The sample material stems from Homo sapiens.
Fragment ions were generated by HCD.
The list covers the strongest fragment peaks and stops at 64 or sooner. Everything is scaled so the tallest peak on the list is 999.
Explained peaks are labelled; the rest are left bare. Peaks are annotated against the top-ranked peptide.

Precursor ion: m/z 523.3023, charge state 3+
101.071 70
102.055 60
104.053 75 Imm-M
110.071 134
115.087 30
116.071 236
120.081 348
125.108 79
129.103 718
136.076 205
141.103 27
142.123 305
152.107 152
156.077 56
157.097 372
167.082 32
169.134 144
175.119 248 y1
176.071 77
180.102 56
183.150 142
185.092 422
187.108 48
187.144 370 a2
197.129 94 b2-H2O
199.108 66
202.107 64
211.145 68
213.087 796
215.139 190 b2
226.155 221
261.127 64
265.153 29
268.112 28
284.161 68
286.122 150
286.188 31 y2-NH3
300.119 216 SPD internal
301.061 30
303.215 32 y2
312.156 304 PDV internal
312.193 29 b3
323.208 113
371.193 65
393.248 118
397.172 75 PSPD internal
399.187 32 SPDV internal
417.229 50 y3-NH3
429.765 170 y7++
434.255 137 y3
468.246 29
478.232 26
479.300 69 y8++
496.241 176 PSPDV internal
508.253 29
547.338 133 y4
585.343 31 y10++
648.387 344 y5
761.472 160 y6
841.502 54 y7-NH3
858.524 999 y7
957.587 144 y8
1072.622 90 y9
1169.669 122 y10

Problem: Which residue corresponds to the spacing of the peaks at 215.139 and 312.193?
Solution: The interval measures 97.054 and matches proline (P), residue mass 97.053.

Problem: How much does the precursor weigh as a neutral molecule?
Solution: The expression (m/z − 1.00728) × 3 evaluates to 1566.885 Da.

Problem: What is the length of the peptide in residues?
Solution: The peptide has 14 residues.

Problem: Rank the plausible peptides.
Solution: LTPSPDVPLTIMKR
Est. probability: 99%
Other candidates: n/a

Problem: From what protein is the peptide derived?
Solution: Legumain (LGMN, Q99538), residues 304 to 317.

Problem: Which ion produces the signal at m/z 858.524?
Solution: m/z 858.524 corresponds to y7, i.e. the last 7 residues (PLTIMKR), charge 1+.